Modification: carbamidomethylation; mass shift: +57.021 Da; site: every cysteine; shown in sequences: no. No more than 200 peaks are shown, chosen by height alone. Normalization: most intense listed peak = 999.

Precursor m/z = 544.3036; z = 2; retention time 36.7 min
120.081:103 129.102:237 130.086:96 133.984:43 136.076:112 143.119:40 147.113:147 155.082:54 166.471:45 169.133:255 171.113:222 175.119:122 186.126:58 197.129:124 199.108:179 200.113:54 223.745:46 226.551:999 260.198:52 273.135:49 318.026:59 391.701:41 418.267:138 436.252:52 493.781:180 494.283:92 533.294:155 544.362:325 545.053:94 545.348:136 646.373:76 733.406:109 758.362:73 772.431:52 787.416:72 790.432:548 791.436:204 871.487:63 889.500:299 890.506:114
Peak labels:
790.432  y8
889.500  y9
169.133  internal PV-CO
129.102  y1-H2O
171.113  a2
791.436  y8 iso1
493.781  y10^2+
199.108  b2
533.294  y5
147.113  y1
418.267  y4
197.129  internal PV
890.506  y9 iso1
733.406  y7
130.086  y1-NH3
494.283  y10^2+ iso1
646.373  y6
871.487  y9-H2O
200.113  b2 iso1
260.198  y2
436.252  y9-H2O^2+
Peptide matches:
  TPVGSLN(deam)GTLK 0.99
Elemental formula: C47H82N12O17
Theoretical neutral mass: 1086.5921 Da
Bond coverage: 9 of 10
Neutral mass: 1086.593 Da
Residues whose order the peaks leave open: G8-T9

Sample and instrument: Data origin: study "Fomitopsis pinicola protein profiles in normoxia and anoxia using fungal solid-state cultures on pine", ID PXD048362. Sample organism: Fomitopsis pinicola. enzyme=trypsin. Acquisition instrument: Orbitrap Exploris 480.